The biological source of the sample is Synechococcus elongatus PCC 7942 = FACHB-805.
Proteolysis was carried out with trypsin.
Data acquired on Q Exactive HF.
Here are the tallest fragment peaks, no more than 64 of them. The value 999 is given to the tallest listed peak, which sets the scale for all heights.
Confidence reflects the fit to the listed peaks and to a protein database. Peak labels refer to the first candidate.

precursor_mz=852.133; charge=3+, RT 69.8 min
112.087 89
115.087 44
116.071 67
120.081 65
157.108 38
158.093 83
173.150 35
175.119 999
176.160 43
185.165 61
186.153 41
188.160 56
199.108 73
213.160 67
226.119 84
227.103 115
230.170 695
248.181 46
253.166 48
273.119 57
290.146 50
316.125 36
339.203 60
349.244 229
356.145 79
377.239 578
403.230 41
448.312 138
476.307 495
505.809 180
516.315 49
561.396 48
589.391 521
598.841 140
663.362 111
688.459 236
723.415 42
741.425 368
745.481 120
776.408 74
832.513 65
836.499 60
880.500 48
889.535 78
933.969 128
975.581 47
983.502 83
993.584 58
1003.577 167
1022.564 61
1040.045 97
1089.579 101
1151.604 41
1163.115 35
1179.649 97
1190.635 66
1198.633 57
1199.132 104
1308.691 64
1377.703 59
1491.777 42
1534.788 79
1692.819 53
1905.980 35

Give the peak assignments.
175.12 (y1), 290.15 (y2), 403.23 (y3), 516.32 (y4), 741.43 (y6), 505.81 (y8²⁺), 598.84 (y10²⁺), 663.36 (y11²⁺), 776.41 (y13²⁺), 933.97 (y17²⁺), 983.50 (y18²⁺), 1040.05 (y19²⁺), 1089.58 (y20²⁺), 377.24 (b1), 476.31 (b2), 589.39 (b3), 688.46 (b4), 745.48 (b5), 832.51 (b6), 889.54 (b7), 1003.58 (b8), 1190.64 (b20²⁺), 157.11 (y1-H2O), 158.09 (y1-NH3), 273.12 (y2-NH3), 723.42 (y6-H2O), 880.50 (y7-NH3), 993.58 (y8-NH3), 1179.65 (y10-NH3), 1308.69 (y11-NH3), 1534.79 (y13-NH3), 349.24 (a1), 448.31 (a2), 561.40 (a3), 975.58 (a8), 185.17 (internal VL-CO), 199.11 (internal PE-CO), 213.16 (internal VL), 226.12 (internal PQ), 227.10 (internal PE), 316.13 (internal GSGN), 339.20 (internal PQL), 356.15 (internal PEE), 112.09 (immonium R-NH3), 120.08 (immonium F), 230.17 (tag ion)

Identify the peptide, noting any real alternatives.
[+229.1629]-FVLVGSGNPEEGELRPQLLDR [99%]

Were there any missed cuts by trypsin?
No missed sites.

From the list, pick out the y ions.
y1, y2, y3, y4, y6, y8, y10, y11, y13, y17, y18, y19 and y20.